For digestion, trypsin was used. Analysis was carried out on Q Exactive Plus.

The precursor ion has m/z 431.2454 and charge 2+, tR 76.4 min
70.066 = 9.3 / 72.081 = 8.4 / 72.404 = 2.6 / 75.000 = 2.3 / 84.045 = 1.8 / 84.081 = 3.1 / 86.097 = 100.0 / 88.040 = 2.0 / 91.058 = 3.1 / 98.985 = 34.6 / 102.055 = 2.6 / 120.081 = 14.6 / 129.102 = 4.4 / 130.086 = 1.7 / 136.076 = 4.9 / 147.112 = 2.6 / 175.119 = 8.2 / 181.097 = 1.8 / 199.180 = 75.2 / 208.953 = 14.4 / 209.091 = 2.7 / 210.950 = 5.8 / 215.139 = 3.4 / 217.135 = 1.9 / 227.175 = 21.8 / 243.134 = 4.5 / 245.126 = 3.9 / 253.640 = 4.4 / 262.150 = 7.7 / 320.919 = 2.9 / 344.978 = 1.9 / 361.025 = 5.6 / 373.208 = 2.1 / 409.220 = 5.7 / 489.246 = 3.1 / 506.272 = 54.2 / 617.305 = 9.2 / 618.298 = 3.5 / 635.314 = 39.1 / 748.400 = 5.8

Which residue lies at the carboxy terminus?
Arginine (R)

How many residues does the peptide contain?
Residue count: 7.

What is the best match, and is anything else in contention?
LIEPFSR, confident, 99%

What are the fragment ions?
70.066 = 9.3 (Imm-P) / 72.081 = 8.4 (unknown) / 72.404 = 2.6 (unknown) / 75.000 = 2.3 (unknown) / 84.045 = 1.8 (Imm-E-H2O) / 84.081 = 3.1 (unknown) / 86.097 = 100.0 (Imm-L/I) / 88.040 = 2.0 (unknown) / 91.058 = 3.1 (unknown) / 98.985 = 34.6 (unknown) / 102.055 = 2.6 (Imm-E) / 120.081 = 14.6 (Imm-F) / 129.102 = 4.4 (unknown) / 130.086 = 1.7 (unknown) / 136.076 = 4.9 (unknown) / 147.112 = 2.6 (unknown) / 175.119 = 8.2 (y1) / 181.097 = 1.8 (unknown) / 199.180 = 75.2 (a2) / 208.953 = 14.4 (unknown) / 209.091 = 2.7 (unknown) / 210.950 = 5.8 (unknown) / 215.139 = 3.4 (int IE-CO) / 217.135 = 1.9 (unknown) / 227.175 = 21.8 (b2) / 243.134 = 4.5 (int IE) / 245.126 = 3.9 (y2-NH3) / 253.640 = 4.4 (y4++) / 262.150 = 7.7 (y2) / 320.919 = 2.9 (unknown) / 344.978 = 1.9 (unknown) / 361.025 = 5.6 (unknown) / 373.208 = 2.1 (unknown) / 409.220 = 5.7 (y3) / 489.246 = 3.1 (y4-NH3) / 506.272 = 54.2 (y4) / 617.305 = 9.2 (y5-H2O) / 618.298 = 3.5 (unknown) / 635.314 = 39.1 (y5) / 748.400 = 5.8 (y6)

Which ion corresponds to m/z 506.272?
The ion y4 gives the peak at m/z 506.272; it corresponds to the last 4 residues (PFSR), charge 1+.